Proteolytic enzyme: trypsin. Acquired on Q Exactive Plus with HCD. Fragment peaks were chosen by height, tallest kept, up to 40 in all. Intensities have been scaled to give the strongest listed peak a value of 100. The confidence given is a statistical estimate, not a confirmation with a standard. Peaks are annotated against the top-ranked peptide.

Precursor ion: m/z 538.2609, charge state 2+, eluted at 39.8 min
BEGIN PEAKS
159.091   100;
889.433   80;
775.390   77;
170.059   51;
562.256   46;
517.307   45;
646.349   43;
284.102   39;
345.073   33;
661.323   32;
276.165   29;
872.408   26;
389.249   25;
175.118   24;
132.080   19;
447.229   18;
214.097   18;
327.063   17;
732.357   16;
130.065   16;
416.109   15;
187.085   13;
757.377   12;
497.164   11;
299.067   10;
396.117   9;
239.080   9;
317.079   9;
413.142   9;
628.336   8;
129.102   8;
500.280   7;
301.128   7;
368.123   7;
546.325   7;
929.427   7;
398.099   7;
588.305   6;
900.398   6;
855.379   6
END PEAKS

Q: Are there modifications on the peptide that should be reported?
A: No.

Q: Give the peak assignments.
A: {"175.118": "y1", "276.165": "y2", "389.249": "y3", "517.307": "y4", "646.349": "y5", "775.390": "y6", "889.433": "y7", "301.128": "b2", "500.280": "y4-NH3", "628.336": "y5-H2O", "757.377": "y6-H2O", "872.408": "y7-NH3", "284.102": "b2-NH3", "413.142": "b3-NH3", "159.091": "immonium W"}

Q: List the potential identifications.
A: WNEEQITR 99%

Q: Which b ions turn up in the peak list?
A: b2.